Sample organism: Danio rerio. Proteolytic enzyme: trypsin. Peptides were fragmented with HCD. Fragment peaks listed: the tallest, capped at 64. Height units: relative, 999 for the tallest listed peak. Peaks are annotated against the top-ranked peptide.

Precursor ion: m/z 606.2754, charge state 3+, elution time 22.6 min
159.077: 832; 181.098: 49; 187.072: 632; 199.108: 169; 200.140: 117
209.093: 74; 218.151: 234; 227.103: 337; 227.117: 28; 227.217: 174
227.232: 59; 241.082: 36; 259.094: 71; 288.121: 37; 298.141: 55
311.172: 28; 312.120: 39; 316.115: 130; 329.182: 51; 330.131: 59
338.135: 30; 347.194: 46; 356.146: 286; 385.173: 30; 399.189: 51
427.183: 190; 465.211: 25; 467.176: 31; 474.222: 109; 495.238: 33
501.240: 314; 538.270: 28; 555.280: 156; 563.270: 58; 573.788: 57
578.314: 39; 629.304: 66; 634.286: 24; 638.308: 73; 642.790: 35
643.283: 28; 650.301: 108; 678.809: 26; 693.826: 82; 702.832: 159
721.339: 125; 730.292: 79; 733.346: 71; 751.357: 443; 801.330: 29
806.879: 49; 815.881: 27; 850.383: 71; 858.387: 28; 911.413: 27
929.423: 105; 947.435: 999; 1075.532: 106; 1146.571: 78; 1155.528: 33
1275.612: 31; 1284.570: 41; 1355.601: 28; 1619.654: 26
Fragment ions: 218.151 is y2+ +AK; 347.194 is y3+ +E; 563.270 is y5+ +SE; 650.301 is y6+ +S; 721.339 is y7+ +A; 850.383 is y8+ +E; 947.435 is y9+ +P; 474.222 is y9++; 1075.532 is y10+ +K; 538.270 is y10++; 1146.571 is y11+ +A; 573.788 is y11++; 1275.612 is y12+ +E; 638.308 is y12++; 702.832 is y13++ +E; 751.357 is y14++ +P; 501.240 is y14+++; 815.881 is y15++ +E; 187.072 is b2+ +DA; 316.115 is b3+ +E; 200.140 is y2-H2O+; 329.182 is y3-H2O+; 929.423 is y9-H2O+; 629.304 is y12-H2O++; 693.826 is y13-H2O++; 806.879 is y15-H2O++; 427.183 is b8-NH3++; 159.077 is a2+; 288.121 is a3+; 199.108 is internal EP-CO; 209.093 is internal EP-H2O; 227.103 is internal EP; 241.082 is internal EE-H2O; 259.094 is internal EE; 298.141 is internal AEP; 312.120 is internal EEA-H2O; 330.131 is internal EEA; 338.135 is internal EPE-H2O; 356.146 is internal EPE; 385.173 is internal PEAS; 555.280 is internal PEEAK
Best hit: DAEPEEAKPEASSEEAK
Assignment confidence: 99%
Modified residues: none | Elemental formula: C74H117N19O34 | Monoisotopic mass: 1815.8010 Da | Precursor error: +1.8 ppm | Matched intensity: 87% | Bond coverage: 13 of 16 | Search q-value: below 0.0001 | Organism: Danio rerio | Neutral mass: 1815.804 Da